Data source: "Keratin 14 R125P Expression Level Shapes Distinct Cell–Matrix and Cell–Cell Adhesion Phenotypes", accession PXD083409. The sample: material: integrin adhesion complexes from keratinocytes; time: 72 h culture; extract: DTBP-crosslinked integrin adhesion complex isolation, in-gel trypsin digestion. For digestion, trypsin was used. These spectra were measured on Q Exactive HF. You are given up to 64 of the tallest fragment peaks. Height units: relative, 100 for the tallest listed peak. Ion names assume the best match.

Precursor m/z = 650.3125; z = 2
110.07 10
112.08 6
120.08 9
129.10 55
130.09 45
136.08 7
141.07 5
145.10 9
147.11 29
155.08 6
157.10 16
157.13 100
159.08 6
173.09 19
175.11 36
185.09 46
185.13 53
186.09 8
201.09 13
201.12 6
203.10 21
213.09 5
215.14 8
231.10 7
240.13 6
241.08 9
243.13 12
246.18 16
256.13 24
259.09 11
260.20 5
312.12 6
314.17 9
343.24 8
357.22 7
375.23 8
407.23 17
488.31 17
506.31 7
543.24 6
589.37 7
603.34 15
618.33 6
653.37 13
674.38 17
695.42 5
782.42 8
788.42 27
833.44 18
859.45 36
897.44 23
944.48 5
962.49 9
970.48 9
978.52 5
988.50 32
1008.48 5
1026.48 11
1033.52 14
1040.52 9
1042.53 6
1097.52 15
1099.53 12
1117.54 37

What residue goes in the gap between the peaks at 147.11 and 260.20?
The spacing of 113.09 matches leucine or isoleucine (L/I), whose residue mass is 113.08.

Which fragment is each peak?
147.11 y1
260.20 y2
407.23 y3
506.31 y4
653.37 y5
782.42 y6
897.44 y7
1026.48 y8
1097.52 y9
203.10 b2
129.10 y1-18
130.09 y1-17
343.24 y3-64
589.37 y5-64
833.44 y7-64
962.49 y8-64
1008.48 y8-18
1033.52 y9-64
185.09 b2-18
256.13 b3-18
175.11 a2
120.08 immonium F

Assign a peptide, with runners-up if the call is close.
TTAEN(+0.98)EFVM(+15.99)LK (99%)

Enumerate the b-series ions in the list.
b2.